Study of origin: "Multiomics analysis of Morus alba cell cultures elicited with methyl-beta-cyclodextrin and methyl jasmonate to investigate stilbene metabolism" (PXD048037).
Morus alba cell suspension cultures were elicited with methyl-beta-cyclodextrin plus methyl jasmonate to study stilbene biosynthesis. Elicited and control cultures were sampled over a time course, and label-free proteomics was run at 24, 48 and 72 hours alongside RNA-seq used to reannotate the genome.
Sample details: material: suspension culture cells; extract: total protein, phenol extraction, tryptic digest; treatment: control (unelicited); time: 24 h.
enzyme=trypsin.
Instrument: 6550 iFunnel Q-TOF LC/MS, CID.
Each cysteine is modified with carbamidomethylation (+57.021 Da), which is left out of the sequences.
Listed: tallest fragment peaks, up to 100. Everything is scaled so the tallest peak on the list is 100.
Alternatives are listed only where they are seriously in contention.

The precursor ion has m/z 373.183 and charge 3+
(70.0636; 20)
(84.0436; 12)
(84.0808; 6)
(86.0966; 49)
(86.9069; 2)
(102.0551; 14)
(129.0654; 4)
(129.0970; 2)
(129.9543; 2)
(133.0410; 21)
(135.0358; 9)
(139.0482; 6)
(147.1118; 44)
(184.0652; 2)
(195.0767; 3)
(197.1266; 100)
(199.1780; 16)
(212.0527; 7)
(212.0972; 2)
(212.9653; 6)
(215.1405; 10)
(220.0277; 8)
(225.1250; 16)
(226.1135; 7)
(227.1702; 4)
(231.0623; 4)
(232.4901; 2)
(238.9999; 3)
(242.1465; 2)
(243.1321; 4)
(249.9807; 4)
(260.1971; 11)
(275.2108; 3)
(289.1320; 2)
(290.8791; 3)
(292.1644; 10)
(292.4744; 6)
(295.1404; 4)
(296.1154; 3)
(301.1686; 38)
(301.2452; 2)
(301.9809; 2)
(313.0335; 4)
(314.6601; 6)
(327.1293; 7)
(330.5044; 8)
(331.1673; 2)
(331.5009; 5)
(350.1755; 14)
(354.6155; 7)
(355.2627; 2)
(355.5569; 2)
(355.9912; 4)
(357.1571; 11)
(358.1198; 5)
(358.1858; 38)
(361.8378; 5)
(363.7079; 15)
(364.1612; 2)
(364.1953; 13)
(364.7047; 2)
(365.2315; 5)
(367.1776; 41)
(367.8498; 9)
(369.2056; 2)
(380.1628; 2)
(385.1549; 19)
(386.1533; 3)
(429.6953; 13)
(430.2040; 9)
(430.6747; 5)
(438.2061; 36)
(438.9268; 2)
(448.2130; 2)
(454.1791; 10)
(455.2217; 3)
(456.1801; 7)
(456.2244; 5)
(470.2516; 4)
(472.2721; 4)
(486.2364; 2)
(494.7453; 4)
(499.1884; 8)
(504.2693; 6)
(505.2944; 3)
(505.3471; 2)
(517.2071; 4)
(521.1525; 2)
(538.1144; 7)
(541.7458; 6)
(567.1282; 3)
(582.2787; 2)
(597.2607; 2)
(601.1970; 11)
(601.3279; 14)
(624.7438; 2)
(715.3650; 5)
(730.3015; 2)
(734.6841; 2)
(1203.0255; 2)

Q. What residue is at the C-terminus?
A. Lysine, i.e. K.

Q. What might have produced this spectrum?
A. {"ELCNPNDKK": 0.99}

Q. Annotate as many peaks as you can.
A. 70.06 [P immonium], 84.04 [E-H2O immonium], 84.08 [K-NH3 immonium], 86.10 [L/I immonium], 102.06 [a1], 133.04 [C(cam) immonium], 147.11 [y1], 215.14 [a2], 225.13 [b2-H2O], 243.13 [b2], 275.21 [y2], 292.16 [y5-H2O++], 301.17 [y5++], 327.13 [int(PND)], 358.19 [y6++], 367.18 [prec-H2O+++], 385.15 [b3-H2O], 429.70 [y7-NH3++], 438.21 [y7++], 455.22 [int(PNDK)], 486.24 [y8-NH3++], 494.75 [y8++], 499.19 [b4-H2O], 504.27 [y4], 517.21 [b4], 601.33 [y5], 715.37 [y6]

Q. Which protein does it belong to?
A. Polygalacturonase inhibitor (L484_028058, W9SID6, Morus notabilis), residues 26 to 34.

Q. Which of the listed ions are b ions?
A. b2 and b4.